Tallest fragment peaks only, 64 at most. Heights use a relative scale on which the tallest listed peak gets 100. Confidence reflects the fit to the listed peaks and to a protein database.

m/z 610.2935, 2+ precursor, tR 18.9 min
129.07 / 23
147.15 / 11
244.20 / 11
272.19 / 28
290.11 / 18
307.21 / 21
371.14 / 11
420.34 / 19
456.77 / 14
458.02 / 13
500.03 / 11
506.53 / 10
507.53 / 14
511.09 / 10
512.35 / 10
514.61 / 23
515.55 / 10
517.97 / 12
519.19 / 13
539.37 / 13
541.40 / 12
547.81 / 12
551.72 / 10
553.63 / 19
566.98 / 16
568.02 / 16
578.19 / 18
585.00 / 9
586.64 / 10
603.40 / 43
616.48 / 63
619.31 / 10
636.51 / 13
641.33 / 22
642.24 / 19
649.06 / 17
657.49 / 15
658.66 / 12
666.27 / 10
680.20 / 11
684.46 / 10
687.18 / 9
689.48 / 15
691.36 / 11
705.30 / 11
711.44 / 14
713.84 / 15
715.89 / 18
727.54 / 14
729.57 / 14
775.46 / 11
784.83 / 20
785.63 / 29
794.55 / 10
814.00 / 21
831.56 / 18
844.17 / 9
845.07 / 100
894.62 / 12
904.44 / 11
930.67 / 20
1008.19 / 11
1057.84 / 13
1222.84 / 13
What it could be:
1) EC[Carbamidomethyl]VSQPVLC[Carbamidomethyl]K	secure
PTMs: carbamidomethylation on C2 and carbamidomethylation on C9
Theoretical neutral mass: 1218.5737 Da
Precursor error: -1.0 ppm
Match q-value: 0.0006
Measured neutral mass: 1218.572 Da
Order not shown by the fragments: E1-C2, S4-Q5, P6-V7
Labelled peaks:
129.07 / 23 ?
147.15 / 11 y1
244.20 / 11 ?
272.19 / 28 b2-H2O
290.11 / 18 b2
307.21 / 21 y2
371.14 / 11 b3-H2O
420.34 / 19 y3
456.77 / 14 ?
458.02 / 13 ?
500.03 / 11 ?
506.53 / 10 ?
507.53 / 14 ?
511.09 / 10 ?
512.35 / 10 ?
514.61 / 23 ?
515.55 / 10 ?
517.97 / 12 ?
519.19 / 13 ?
539.37 / 13 ?
541.40 / 12 ?
547.81 / 12 ?
551.72 / 10 ?
553.63 / 19 ?
566.98 / 16 ?
568.02 / 16 ?
578.19 / 18 ?
585.00 / 9 ?
586.64 / 10 ?
603.40 / 43 ?
616.48 / 63 y5
619.31 / 10 ?
636.51 / 13 ?
641.33 / 22 ?
642.24 / 19 ?
649.06 / 17 ?
657.49 / 15 ?
658.66 / 12 ?
666.27 / 10 ?
680.20 / 11 ?
684.46 / 10 b6-NH3
687.18 / 9 ?
689.48 / 15 ?
691.36 / 11 ?
705.30 / 11 ?
711.44 / 14 ?
713.84 / 15 ?
715.89 / 18 ?
727.54 / 14 ?
729.57 / 14 ?
775.46 / 11 ?
784.83 / 20 ?
785.63 / 29 ?
794.55 / 10 ?
814.00 / 21 ?
831.56 / 18 y7
844.17 / 9 ?
845.07 / 100 ?
894.62 / 12 ?
904.44 / 11 ?
930.67 / 20 y8
1008.19 / 11 ?
1057.84 / 13 ?
1222.84 / 13 ?

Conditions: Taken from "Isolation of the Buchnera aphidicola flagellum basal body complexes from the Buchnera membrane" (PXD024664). Sample source (organism): Buchnera aphidicola str. APS (Acyrthosiphon pisum). Proteins were cut into peptides with trypsin. The instrument was Orbitrap Fusion. Low-resolution MS/MS; allow 0.5 m/z on fragment masses.